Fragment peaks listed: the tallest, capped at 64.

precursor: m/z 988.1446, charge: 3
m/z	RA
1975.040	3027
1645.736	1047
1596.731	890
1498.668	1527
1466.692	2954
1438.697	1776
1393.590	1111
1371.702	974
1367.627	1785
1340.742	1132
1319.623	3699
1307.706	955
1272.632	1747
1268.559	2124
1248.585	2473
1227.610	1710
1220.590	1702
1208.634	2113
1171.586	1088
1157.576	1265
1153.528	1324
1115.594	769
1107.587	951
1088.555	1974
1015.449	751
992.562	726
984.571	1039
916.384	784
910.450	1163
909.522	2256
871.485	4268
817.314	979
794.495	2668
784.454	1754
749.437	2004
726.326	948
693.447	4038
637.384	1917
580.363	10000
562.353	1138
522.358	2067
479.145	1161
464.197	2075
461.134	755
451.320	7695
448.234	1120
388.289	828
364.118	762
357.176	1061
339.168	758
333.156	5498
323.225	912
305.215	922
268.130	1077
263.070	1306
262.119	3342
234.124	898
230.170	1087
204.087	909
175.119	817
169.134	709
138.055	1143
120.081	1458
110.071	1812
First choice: NFAMIGLGC[Carbamidomethyl]GEGGEVVVTDM[Oxidation]DTIEK[TMTpro]
Conf.: 99%
Modifications: carbamidomethylation on C9, oxidation on M20 and a TMTpro tag on K25; Chemical formula: C119[13C]7H205N29[15N]2O44S3; Theoretical neutral mass: 2961.4094 Da; Mass error: +0.9 ppm; Matched intensity: 46%; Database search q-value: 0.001; Protein match: Ubiquitin-like modifier-activating enzyme 1 (Uba1, Q5U300); Location: 486-510; Organism: Rattus norvegicus; Measured neutral mass: 2961.412 Da; Residues the ladder does not order: N1-F2, I5-E14, D19-M20
Fragment matches: 451.32: y1, 580.36: y2, 693.45: y3, 794.50: y4, 909.52: y5, 1171.59: y7, 1272.63: y8, 1371.70: y9, 262.12: b2, 333.16: b3, 464.20: b4, 1393.59: b14, 562.35: y2-H2O, 992.56: y6-CH4SO, 1107.59: y7-CH4SO, 1208.63: y8-CH4SO, 1307.71: y9-CH4SO, 234.12: a2, 364.12: internal TDM[Oxidation], 479.15: internal TDM[Oxidation]D, 120.08: imm. F, 305.22: cleaved tag

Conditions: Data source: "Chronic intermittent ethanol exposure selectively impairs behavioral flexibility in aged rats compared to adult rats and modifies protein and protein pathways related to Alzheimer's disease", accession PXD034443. Sample source (organism): Rattus norvegicus. The sample: material: hippocampus; time: young adult (8 weeks old at start); tmt mix: ethanol gavage and water gavage rats; fraction: 14. The protein sample was treated with trypsin for digestion. The experiment used Q Exactive HF as its mass spectrometer.